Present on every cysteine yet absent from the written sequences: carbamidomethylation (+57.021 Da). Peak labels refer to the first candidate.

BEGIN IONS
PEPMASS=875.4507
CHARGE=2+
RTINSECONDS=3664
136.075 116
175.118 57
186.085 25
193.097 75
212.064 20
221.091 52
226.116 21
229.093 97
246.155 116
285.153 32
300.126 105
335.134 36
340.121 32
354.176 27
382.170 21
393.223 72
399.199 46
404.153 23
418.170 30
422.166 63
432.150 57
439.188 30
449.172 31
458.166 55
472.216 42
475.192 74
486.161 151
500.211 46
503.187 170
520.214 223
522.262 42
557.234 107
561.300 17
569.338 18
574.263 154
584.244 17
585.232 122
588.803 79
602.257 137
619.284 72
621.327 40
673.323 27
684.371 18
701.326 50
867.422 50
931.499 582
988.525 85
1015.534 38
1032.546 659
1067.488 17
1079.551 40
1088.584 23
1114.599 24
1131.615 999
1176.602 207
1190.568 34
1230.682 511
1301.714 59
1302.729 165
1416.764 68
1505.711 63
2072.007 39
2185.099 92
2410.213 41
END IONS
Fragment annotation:
- y1, 175.12
- y2, 246.16
- y3, 393.22
- y4, 522.26
- y5, 621.33
- y8, 931.50
- y9, 1032.55
- y10, 1131.62
- y11, 1230.68
- y12, 1301.71
- b2, 221.09
- b3, 335.13
- b4, 449.17
- b5, 520.21
- b6, 619.28
- y10-NH3, 1114.60
- b4-NH3, 432.15
- b5-NH3, 503.19
- b6-NH3, 602.26
- b7-NH3, 701.33
- a2, 193.10
- NA internal, 186.09
- NN internal, 229.09
- NAV internal, 285.15
- NNAV internal, 399.20
- imm. Y, 136.08
Top candidate: GYNNAVVTPNVVEFAR
Confidence: 0.99
Could also be: none close
Precursor mass error: +1.3 ppm
Share of listed intensity explained: 66%
Protein match: ATP-dependent (S)-NAD(P)H-hydrate dehydratase (SMACR_05960, A0A8S8ZX70)
Location: 213-228
Taxon: Sordaria macrospora
Stretches of unproven order: G1-Y2, P9-V11

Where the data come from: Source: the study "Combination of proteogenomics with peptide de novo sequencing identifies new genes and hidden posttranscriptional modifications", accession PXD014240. The sample under study is from Sordaria macrospora. The sample: strain: R19027 (wild type); genotype: wild type; genome: PRJNA391581; material: mycelium; time: 7 days; medium: BMM liquid medium; method: trypsin digestion, pH 8. Protease for the digest: trypsin.